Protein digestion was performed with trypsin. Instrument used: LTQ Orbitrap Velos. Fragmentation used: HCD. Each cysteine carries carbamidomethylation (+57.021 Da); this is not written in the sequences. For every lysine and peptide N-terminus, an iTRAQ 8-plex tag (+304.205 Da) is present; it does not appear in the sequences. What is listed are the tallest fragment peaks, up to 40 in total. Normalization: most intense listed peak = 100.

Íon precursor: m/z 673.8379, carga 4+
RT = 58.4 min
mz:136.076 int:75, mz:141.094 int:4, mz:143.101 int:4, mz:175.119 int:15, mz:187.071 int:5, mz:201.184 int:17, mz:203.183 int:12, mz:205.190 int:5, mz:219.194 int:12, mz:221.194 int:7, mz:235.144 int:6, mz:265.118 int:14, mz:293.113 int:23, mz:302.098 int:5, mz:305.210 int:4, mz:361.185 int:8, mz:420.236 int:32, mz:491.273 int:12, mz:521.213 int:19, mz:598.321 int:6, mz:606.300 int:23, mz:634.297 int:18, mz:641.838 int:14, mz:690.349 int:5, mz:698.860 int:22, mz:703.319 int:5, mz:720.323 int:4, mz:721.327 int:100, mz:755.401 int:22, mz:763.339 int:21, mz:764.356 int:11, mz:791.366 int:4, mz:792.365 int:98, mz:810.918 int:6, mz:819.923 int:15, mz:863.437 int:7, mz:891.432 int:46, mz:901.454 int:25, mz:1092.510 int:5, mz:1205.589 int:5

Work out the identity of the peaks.
175.12 -> y1 +R | 361.19 -> y3 +GE | 521.21 -> y4 +C | 634.30 -> y5 +L | 763.34 -> y6 +E | 598.32 -> y7^2+ +K | 641.84 -> y8^2+ +S | 698.86 -> y9^2+ +N | 755.40 -> y10^2+ +L | 819.92 -> y11^2+ +E | 901.45 -> y12^2+ +Y | 420.24 -> b1 +D | 491.27 -> b2 +A | 606.30 -> b3 +D | 721.33 -> b4 +D | 792.37 -> b5 +A | 891.43 -> b6 +V | 690.35 -> y9-NH3^2+ | 810.92 -> y11-H2O^2+ | 703.32 -> b4-H2O | 863.44 -> a6 | 187.07 -> internal AD | 265.12 -> internal YE-CO | 293.11 -> internal YE | 302.10 -> internal ADD | 136.08 -> imm. Y | 305.21 -> intact tag

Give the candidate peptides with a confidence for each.
DADDAVYELNSKELCGER (firm)

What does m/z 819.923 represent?
mz=819.923; ion=y11^2+; description=the last 11 residues (ELNSKELCGER), charge 2+